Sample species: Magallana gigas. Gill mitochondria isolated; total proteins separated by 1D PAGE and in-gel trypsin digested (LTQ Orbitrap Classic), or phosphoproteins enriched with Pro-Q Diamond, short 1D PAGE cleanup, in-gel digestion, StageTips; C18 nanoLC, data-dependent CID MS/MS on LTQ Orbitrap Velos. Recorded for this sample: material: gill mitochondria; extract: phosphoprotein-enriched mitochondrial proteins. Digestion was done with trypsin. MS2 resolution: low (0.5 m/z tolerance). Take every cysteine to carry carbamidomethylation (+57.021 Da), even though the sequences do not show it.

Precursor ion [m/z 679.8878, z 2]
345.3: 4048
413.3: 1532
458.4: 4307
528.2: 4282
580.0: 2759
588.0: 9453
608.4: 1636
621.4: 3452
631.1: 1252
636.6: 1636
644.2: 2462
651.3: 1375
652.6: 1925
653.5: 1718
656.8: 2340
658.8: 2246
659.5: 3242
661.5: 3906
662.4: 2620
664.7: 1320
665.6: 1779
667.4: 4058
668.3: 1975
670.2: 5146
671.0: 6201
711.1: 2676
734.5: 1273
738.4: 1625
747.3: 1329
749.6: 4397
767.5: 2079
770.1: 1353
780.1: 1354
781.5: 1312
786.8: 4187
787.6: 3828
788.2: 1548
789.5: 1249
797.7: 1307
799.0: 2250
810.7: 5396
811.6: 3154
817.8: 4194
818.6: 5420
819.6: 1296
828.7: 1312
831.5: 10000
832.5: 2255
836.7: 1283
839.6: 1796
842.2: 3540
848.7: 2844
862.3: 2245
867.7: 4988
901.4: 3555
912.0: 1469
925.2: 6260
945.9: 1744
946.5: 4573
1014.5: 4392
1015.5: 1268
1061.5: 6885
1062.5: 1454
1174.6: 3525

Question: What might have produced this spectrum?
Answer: ALLDDPLYIGLR
Probability correct: 99%

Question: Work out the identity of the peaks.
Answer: 345.3 = y3 +GLR; 458.4 = y4 +I; 621.4 = y5 +Y; 734.5 = y6 +L; 831.5 = y7 +P; 946.5 = y8 +D; 1061.5 = y9 +D; 1174.6 = y10 +L; 588.0 = y10++; 413.3 = b4; 528.2 = b5 +D; 738.4 = b7 +PL; 901.4 = b8 +Y; 1014.5 = b9 +I; 671.0 = precursor-H2O++; 832.5 = y7 iso1; 1015.5 = b9 iso1; 1062.5 = y9 iso1

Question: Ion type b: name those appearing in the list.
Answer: b4, b5, b7, b8 and b9.